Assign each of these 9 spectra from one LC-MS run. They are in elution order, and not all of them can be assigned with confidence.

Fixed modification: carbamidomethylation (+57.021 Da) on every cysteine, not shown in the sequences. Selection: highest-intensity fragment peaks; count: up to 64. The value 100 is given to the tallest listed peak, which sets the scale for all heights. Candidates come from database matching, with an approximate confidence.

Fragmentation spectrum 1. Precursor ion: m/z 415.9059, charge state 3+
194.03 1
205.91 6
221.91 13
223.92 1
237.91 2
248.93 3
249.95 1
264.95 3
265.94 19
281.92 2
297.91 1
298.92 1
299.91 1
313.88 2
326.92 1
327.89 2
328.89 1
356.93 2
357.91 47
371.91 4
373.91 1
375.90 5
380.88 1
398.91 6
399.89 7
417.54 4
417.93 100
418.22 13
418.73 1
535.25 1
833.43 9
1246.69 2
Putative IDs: not identified

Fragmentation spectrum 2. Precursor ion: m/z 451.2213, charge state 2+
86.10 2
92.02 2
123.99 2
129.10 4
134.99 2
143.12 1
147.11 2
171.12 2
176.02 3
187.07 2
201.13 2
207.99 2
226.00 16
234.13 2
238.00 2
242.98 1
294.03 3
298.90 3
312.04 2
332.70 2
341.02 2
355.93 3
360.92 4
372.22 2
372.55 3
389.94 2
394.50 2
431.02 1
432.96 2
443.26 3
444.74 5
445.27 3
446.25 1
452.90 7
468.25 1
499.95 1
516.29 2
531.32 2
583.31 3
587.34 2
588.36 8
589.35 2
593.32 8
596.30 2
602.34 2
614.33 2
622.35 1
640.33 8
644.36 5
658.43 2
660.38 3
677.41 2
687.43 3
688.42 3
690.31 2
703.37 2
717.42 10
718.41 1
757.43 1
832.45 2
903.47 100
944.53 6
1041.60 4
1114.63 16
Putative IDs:
1. NFGPAMHK, 0.45
2. none of these, 0.55
Fragment annotation:
129.10: y1-H2O+
147.11: y1+
583.31: y5+
640.33: y6+

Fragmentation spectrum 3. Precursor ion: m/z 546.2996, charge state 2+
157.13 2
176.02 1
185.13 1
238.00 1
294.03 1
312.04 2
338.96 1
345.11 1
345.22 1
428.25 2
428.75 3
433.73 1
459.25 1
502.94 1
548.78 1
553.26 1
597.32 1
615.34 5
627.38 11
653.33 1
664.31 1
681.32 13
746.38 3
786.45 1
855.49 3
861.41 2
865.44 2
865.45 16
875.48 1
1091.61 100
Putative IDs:
1. AQAYIVDRR, 0.40
2. none of these, 0.60
Fragment annotation:
459.25: b8++
875.48: y7-NH3+

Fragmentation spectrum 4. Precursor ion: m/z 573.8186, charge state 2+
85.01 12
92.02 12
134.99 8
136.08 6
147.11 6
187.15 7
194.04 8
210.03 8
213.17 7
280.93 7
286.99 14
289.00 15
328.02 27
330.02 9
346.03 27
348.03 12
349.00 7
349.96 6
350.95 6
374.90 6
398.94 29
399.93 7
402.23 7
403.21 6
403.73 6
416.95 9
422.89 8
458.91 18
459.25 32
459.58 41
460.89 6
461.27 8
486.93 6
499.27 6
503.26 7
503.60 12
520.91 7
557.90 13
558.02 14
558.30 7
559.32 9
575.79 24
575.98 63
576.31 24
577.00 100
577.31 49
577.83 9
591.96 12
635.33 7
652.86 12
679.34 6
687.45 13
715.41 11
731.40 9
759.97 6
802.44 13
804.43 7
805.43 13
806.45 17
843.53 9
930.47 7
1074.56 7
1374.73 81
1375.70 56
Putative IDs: unknown

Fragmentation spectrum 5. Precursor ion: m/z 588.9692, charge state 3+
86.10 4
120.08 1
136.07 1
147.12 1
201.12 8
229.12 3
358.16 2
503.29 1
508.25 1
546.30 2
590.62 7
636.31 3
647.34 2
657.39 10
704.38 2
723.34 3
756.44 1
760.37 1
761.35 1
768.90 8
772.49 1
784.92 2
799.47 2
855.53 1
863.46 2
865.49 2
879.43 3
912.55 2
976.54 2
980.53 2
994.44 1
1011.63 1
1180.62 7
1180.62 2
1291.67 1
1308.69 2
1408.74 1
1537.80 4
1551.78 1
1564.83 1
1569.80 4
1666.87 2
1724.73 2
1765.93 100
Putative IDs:
1. DLEVQAEDGTFAKLTK, 0.85
2. none of these, 0.15
Modified residues: none | Elemental formula: C77H125N19O28 | Taxon: Pseudomonas fluorescens
Fragment annotation:
86.10: immonium L/I
120.08: immonium F
201.12: a2+
229.12: b2+
358.16: b3+
546.30: y10-H2O++
704.38: y13++
760.37: y14-NH3++
768.90: y14++
980.53: y9+
1180.62: y11+
1291.67: y12-NH3+
1308.69: y12+

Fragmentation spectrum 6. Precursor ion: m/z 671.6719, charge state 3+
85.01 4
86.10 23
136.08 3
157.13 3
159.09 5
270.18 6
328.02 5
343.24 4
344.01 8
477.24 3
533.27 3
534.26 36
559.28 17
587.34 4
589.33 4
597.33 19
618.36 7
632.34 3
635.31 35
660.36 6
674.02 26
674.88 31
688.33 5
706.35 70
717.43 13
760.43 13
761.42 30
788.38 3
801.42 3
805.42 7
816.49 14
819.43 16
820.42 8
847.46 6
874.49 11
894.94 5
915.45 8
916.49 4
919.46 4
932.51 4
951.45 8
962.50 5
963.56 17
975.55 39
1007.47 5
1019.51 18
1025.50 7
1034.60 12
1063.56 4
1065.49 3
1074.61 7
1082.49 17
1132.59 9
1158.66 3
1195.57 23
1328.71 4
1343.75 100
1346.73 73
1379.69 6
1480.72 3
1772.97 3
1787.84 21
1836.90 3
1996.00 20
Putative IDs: unassigned

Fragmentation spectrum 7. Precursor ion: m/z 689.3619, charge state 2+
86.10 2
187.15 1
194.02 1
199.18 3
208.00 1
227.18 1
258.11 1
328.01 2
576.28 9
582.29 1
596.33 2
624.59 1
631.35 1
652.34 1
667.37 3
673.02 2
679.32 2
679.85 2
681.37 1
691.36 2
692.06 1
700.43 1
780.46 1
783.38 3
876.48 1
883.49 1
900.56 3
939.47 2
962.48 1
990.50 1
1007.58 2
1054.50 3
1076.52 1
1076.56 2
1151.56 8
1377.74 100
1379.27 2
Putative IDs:
1. LLPDGVMSNYLR, 0.45
2. LLPDGVMSNYIR, 0.45
3. none of these, 0.10
Mass alone cannot separate the I and L versions.
Fragment annotation (first sequence):
86.10: immonium L/I
199.18: a2+
227.18: b2+
576.28: y10++
652.34: y5+
783.38: y6+
939.47: y8+
1054.50: y9+
1151.56: y10+

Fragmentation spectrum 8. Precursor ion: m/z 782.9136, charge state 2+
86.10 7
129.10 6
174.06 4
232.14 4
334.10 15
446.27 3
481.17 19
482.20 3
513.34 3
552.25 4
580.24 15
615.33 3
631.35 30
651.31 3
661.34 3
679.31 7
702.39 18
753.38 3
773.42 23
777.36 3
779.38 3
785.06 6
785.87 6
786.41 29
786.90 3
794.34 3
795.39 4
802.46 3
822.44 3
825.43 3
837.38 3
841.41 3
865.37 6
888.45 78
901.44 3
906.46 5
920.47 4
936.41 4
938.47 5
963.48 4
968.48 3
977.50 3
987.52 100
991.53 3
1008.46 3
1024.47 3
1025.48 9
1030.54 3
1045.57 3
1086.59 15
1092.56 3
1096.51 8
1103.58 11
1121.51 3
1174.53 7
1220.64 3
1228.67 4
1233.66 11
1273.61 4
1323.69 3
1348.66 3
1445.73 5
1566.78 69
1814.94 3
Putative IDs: unassigned

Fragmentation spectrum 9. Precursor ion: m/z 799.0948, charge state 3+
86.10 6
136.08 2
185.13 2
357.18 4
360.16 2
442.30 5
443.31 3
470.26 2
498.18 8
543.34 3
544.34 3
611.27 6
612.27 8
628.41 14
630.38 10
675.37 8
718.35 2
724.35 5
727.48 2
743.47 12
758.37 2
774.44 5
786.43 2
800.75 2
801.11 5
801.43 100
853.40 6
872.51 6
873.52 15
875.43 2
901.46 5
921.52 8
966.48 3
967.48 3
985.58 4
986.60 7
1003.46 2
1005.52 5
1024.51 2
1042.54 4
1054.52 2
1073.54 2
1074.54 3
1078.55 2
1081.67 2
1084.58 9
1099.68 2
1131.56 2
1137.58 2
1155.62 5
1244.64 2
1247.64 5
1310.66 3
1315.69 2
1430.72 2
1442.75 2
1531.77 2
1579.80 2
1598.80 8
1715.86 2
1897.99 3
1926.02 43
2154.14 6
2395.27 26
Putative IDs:
1. ALQGINDLKGDNADQDVGIAVLR, 0.60
2. none of these, 0.40
Fragment annotation:
86.10: immonium L/I
185.13: b2+
628.41: y6+
727.48: y7+
875.43: b17-H2O++
1054.52: b21++
1310.66: b13+
1442.75: y14+
2395.27: parent+

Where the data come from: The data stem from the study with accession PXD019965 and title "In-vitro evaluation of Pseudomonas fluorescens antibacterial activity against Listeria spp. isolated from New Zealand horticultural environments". Taxon: Pseudomonas fluorescens. Experimental condition: material: cells; medium: BHI broth; time: 24 h growth; extract: whole-cell lysate, tryptic digest. Digested with trypsin. Instrument of acquisition: TripleTOF 6600.